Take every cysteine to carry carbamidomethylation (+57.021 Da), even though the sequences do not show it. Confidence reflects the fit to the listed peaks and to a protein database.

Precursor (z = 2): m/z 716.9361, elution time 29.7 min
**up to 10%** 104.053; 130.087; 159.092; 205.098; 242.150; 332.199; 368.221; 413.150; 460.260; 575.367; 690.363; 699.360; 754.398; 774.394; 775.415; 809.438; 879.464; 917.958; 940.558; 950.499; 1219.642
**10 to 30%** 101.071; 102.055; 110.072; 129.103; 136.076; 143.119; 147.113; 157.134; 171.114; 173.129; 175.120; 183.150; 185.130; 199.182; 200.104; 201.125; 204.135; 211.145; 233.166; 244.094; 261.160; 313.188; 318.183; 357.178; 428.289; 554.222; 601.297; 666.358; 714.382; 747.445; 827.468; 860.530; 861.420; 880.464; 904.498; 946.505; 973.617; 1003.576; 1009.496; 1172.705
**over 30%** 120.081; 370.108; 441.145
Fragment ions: imm(F) = 120.081, a2 = 233.166, y8 = 860.530, b2 = 261.160, y4 = 428.289, y1-H2O = 129.103, y1 = 147.113, y7 = 747.445, y9 = 973.617, imm(Q) = 101.071, y11 = 1172.705, internal LAQ = 313.188, b3 = 332.199, y1-NH3 = 130.087, b4 = 460.260, y5 = 575.367
Candidate: FLAQILTAFPALK, firm, 99%
Modifications: none | Chemical formula: C71H113N15O16 | Calculated mass: 1431.8490 Da | Precursor error: +6.0 ppm | Share of listed intensity explained: 32% | Bonds covered: 8 of 12 | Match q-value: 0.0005 | Protein: Gem (Nuclear organelle) associated protein 4 (Gemin4, Q6P6L6) | Measured neutral mass: 1431.858 Da

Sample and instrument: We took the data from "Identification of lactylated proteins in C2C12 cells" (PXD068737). The sample derives from Mus musculus. Sample details: strain: C2C12; material: cells; treatment: lactate; dose: 50 mM; extract: anti-lactyl-lysine immunoprecipitation. Protease for the digest: trypsin. Fragmentation: HCD; instrument: Orbitrap Exploris 480.